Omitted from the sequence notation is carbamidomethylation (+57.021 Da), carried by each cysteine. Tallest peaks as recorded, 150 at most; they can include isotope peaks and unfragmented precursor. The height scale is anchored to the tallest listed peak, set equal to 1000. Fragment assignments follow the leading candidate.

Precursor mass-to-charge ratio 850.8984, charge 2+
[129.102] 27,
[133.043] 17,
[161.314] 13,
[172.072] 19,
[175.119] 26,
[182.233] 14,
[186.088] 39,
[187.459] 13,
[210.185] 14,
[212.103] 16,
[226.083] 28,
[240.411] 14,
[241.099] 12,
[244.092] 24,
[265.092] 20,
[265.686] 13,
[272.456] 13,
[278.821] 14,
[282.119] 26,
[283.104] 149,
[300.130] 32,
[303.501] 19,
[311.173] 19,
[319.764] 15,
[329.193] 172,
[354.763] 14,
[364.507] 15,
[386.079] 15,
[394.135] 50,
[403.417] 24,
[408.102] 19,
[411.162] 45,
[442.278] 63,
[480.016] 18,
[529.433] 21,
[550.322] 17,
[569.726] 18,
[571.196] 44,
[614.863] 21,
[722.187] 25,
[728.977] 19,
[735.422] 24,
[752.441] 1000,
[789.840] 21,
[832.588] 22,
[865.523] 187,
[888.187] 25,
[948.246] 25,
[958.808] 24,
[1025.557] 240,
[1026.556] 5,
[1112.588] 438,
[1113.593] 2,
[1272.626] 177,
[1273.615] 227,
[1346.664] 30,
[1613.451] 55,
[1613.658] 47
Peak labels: 133.043: immonium C(cam); 172.072: int(NG); 175.119: y1+; 186.088: int(GQ); 212.103: int(PN); 226.083: b2-H2O+; 244.092: b2+; 283.104: b3-H2O+; 300.130: int(NGQ); 311.173: int(PNV); 329.193: y3+; 408.102: int(CSC); 411.162: b4-H2O+; 442.278: y4+; 571.196: b5-H2O+; 735.422: y7-NH3+; 752.441: y7+; 865.523: y8+; 1025.557: y9+; 1026.556: y9+ iso1; 1112.588: y10+; 1113.593: y10+ iso1; 1272.626: y11+
Possible sequences: {"ENGQCSCLPNVIGPR": "99%"}
Modifications: only the fixed ones; Chemical formula: C68H113N23O24S2; Precursor mass error: +3.1 ppm; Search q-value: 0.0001; Precursor neutral mass: 1699.782 Da

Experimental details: Sample origin: Schistosoma mansoni. Experimental condition: material: esophageal fragment; time: adult, 45 days after mouse infection. Cleavage enzyme: trypsin.